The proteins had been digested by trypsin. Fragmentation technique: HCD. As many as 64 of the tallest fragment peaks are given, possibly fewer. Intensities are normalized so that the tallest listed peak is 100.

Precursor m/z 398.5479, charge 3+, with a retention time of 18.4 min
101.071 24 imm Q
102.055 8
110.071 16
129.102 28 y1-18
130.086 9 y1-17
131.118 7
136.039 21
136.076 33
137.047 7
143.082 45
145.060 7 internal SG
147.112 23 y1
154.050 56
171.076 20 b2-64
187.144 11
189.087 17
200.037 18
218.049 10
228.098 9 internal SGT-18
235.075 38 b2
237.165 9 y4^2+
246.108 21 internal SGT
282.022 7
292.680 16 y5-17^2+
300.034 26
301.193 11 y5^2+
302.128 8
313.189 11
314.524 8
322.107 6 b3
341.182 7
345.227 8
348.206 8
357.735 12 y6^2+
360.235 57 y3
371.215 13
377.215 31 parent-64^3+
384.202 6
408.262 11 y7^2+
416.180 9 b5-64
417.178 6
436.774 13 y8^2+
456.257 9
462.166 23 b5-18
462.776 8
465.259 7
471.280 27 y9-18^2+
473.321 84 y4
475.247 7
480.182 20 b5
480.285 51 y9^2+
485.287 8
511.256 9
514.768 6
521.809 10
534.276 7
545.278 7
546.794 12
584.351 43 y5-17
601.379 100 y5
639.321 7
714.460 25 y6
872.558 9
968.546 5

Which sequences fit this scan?
SM[+15.9949]SGTIQLGRK (firm, 99%)

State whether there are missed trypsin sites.
1 missed: after R10.

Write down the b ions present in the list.
b2, b3 and b5.